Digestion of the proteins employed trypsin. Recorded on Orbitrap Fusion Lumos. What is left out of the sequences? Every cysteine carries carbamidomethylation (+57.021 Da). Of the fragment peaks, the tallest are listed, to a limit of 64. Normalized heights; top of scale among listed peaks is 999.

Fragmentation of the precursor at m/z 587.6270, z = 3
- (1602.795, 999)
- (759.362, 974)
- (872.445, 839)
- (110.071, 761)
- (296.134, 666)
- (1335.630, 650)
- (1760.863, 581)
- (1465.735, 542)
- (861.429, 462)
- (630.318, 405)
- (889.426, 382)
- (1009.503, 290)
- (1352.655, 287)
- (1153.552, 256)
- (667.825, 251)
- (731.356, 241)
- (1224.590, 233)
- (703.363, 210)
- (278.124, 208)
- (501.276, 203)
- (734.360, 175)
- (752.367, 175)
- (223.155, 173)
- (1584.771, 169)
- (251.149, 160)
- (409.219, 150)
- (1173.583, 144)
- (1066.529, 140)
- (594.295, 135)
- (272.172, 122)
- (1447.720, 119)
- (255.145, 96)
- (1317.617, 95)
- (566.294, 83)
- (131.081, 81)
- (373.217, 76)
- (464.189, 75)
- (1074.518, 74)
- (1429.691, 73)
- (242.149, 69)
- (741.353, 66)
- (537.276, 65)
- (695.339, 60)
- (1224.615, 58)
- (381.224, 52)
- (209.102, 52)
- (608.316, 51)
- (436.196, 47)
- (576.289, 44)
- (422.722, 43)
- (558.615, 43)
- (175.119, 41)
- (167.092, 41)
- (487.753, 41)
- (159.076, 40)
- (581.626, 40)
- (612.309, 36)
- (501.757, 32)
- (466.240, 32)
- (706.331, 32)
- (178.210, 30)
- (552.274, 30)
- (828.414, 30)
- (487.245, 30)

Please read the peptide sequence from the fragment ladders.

The neutral mass calculated from the precursor m/z 587.6270 and charge 3+ is 1759.859 Da.

We read the y series from the C-terminus, starting from water plus a proton (19.018):
y1 175.119: +156.101 = R
y2 272.172: +97.053 = P
y3 373.217: +101.045 = T
y4 501.276: +128.059 = Q
y5 630.318: +129.042 = E
y6 759.362: +129.044 = E
y7 872.445: +113.083 = L/I
y8 1009.503: +137.058 = H
y9 1066.529: +57.026 = G
y10 1153.552: +87.023 = S
y11 1224.590: +71.038 = A
y12 1352.655: +128.065 = Q
y13 1465.735: +113.080 = L/I
y14 1602.795: +137.060 = H
Going from the last y ion to the whole peptide (MH+): 158.07 = a gap (could be A + S, or G + T, in either order)

The b series is read from the N-terminus and starts from a proton (1.007):
b2 159.076: +158.069 = a gap (could be A + S, or G + T, in either order)
b3 296.134: +137.058 = H
b4 409.219: +113.085 = L/I
b5 537.276: +128.057 = Q
b6 608.316: +71.040 = A
b7 695.339: +87.023 = S
b8 752.367: +57.028 = G
b9 889.426: +137.059 = H

Partial sequence: (158.069 Da)HLQASGHLEEQTPR. Leu and Ile weigh the same, so both are written L.

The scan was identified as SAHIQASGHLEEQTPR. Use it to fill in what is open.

SA accounts for the 158.069 gap (calc. 158.069).
The whole peptide comes to 1759.860 Da, against 1759.859 measured.

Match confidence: 99%
Peak identities:
- 110.07: H immonium
- 131.08: a2
- 159.08: b2
- 175.12: y1
- 209.10: internal-AH
- 223.16: internal-HI-CO
- 242.15: internal-IQ
- 251.15: internal-HI
- 255.15: y2-NH3
- 272.17: y2
- 278.12: b3-H2O
- 296.13: b3
- 373.22: y3
- 381.22: a4
- 409.22: b4
- 501.28: y4
- 501.76: b10²⁺
- 537.28: b5
- 558.62: y15³⁺
- 581.63: precursor-H2O³⁺
- 608.32: b6
- 612.31: y5-H2O
- 630.32: y5
- 667.83: y12-H2O²⁺
- 695.34: b7
- 734.36: b8-H2O
- 741.35: y6-H2O
- 752.37: b8
- 759.36: y6
- 828.41: y15-H2O²⁺
- 861.43: a9
- 872.45: y7
- 889.43: b9
- 1009.50: y8
- 1066.53: y9
- 1153.55: y10
- 1224.59: y11
- 1335.63: y12-NH3
- 1352.66: y12
- 1447.72: y13-H2O
- 1465.74: y13
- 1584.77: y14-H2O
- 1602.80: y14
- 1760.86: precursor